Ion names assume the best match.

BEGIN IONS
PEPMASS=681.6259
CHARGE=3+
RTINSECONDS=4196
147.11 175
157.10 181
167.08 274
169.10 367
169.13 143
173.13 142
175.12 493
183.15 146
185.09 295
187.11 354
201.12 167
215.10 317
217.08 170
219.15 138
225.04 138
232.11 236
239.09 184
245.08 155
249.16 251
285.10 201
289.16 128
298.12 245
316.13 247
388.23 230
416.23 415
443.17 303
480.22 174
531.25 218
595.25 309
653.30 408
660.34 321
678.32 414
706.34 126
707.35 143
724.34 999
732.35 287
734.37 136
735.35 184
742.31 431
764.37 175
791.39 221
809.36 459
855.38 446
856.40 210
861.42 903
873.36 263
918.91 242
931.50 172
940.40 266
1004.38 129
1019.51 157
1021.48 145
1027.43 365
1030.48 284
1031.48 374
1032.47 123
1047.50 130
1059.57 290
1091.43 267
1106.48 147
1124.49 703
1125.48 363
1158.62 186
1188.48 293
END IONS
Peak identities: {"y1": 175.12, "y4": 480.22, "y5": 595.25, "y6": 742.31, "y7": 873.36, "y8": 1004.38, "y9": 1091.43, "y10": 1188.48, "b2": 285.10, "b4": 443.17, "b6": 653.30, "b7": 724.34, "b8": 855.38, "y4-64": 416.23, "y5-64": 531.25, "y6-64": 678.32, "y7-64": 809.36, "y8-64": 940.40, "y9-64": 1027.43, "y10-64": 1124.49, "b7-64": 660.34, "b8-64": 791.39, "MPS-18 internal": 298.12, "MPS internal": 316.13}
Rank 1: HM[Oxidation]ASPLAMPSMMFDSM[Oxidation]AR [99%]
Calculated monoisotopic mass: 2041.8552 Da
Bonds covered: 12 of 17
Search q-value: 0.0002
Protein match: Uncharacterized protein (DPMN_117771, A0A9D4JPL9)
Location: 630-647
Measured neutral mass: 2041.856 Da
Order not shown by the fragments: H1-M2, A3-S4, P5-L6, S15-A17

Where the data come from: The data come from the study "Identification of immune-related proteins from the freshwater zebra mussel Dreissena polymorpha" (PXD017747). The sample originates from Dreissena polymorpha. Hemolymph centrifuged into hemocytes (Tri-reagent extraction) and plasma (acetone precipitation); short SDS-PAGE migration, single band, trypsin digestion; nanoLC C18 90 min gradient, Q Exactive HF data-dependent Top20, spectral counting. The peptides result from digestion with trypsin. Data acquired on Q Exactive HF.